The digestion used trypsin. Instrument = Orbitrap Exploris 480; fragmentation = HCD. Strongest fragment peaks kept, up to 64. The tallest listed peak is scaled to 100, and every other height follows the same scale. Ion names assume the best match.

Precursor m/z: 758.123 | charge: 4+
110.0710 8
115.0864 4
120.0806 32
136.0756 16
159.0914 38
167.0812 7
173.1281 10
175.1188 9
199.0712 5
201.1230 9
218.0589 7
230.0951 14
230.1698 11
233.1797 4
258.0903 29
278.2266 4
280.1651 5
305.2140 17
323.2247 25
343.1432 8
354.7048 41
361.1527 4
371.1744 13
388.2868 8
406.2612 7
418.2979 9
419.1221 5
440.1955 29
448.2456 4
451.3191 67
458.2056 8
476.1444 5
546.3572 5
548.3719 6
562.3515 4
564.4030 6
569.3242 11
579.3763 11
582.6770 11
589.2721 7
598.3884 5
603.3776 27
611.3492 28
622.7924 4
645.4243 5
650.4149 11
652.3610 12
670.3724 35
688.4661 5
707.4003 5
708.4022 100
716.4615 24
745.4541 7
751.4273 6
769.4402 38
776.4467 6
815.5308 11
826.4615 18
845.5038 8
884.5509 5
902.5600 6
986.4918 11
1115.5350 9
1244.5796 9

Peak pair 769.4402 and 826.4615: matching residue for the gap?
A residue mass of 57.0215, that of glycine (G), matches the observed gap of 57.0213.

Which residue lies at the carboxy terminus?
Lysine [K].

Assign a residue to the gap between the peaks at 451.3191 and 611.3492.
A residue mass of 160.0306, that of cysteine (C) with carbamidomethylation, matches the observed gap of 160.0301.

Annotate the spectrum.
451.3191: y(1) +K[TMTpro], 611.3492: y(2) +C[Carbamidomethyl], 708.4022: y(3) +P, 354.7048: y(3)^2+, 406.2612: b(1) +[TMTpro]-T, 569.3242: b(2) +Y, 670.3724: b(3) +T, 769.4402: b(4) +V, 826.4615: b(5) +G, 986.4918: b(6) +C[Carbamidomethyl], 1115.5350: b(7) +E, 1244.5796: b(8) +E, 652.3610: b(3)-H2O, 751.4273: b(4)-H2O, 173.1281: int. TV-CO, 201.1230: int. TV, 218.0589: int. GC[Carbamidomethyl], 230.0951: int. PC[Carbamidomethyl]-CO, 258.0903: int. PC[Carbamidomethyl], 343.1432: int. C[Carbamidomethyl]TV-H2O, 361.1527: int. C[Carbamidomethyl]TV, 371.1744: int. PC[Carbamidomethyl]L, 419.1221: int. C[Carbamidomethyl]EE, 458.2056: int. PC[Carbamidomethyl]LS, 476.1444: int. GC[Carbamidomethyl]EE, 120.0806: Imm-F, 136.0756: Imm-Y, 305.2140: tag ion

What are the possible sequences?
[TMTpro]-TYTVGC[Carbamidomethyl]EEC[Carbamidomethyl]TVFPC[Carbamidomethyl]LSIPC[Carbamidomethyl]K[TMTpro]
Match confidence: very high, 99%

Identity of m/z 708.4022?
m/z 708.4022, ion y(3), the last 3 residues (PCK), charge 1+.

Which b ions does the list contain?
b1, b2, b3, b4, b5, b6, b7 and b8.

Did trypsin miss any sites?
No site was missed.